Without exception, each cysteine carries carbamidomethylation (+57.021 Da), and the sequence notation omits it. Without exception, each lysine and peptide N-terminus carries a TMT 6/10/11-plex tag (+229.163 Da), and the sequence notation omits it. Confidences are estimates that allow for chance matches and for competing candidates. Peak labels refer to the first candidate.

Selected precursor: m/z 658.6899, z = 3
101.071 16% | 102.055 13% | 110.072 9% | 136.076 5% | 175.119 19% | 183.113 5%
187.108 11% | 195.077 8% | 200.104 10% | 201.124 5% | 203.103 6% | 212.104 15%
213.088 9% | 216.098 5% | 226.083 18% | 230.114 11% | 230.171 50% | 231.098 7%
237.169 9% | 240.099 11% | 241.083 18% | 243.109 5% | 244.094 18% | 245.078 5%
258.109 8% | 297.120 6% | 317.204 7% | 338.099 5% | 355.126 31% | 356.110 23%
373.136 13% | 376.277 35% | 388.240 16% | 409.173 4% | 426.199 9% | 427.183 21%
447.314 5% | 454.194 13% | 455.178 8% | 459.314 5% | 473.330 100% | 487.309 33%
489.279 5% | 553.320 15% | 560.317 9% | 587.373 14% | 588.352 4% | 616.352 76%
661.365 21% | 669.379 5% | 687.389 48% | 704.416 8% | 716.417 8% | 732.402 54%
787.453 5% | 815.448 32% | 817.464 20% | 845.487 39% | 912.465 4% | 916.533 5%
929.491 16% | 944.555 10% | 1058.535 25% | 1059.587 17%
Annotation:
  101.071 Imm-Q
  102.055 Imm-E
  183.113 int(VT-H2O)
  200.104 int(AQ)
  201.124 int(VT)
  203.103 int(TE-CO)
  212.104 int(NP)
  213.088 int(TE-H2O)
  216.098 int(NE-CO)
  226.083 int(NE-H2O)
  230.171 intact tag
  231.098 int(TE)
  237.169 y2++
  243.109 int(QN)
  244.094 int(NE)
  317.204 b1
  376.277 y1
  388.240 b2
  459.314 a3
  473.330 y2
  487.309 b3
  587.373 y3
  616.352 b4
  669.379 b5-H2O
  687.389 b5
  716.417 y4
  787.453 a6
  815.448 b6
  817.464 y5
  912.465 b7-NH3
  916.533 y6
  929.491 b7
  1058.535 b8
Top candidate: SAVEAQNEVTENPK [almost certain, 99%]
Mods: only the fixed ones | Elemental formula: C78[13C]8H142N20[15N]2O30 | Calculated mass: 1973.0471 Da | Precursor error: +0.4 ppm | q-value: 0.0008 | Protein: Leucine-rich repeat flightless-interacting protein 1 (LRRFIP1, Q32MZ4) | Residues the ladder does not order: none

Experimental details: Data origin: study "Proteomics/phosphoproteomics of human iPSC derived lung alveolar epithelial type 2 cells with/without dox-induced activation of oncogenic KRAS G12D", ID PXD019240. Organism of origin: Homo sapiens. Recorded for this sample: strain: iPSC line with NKX2-1 GFP and SFTPC tdTomato reporters; material: iPSC-derived alveolar epithelial type 2 cells; genotype: doxycycline-inducible KRAS G12D in AAVS1; extract: whole proteome; tmt mix: doxycycline vs vehicle. Digestion enzyme: trypsin. Spectra were acquired on Q Exactive HF-X. Charge deconvolution was applied to those fragments whose charge was readable.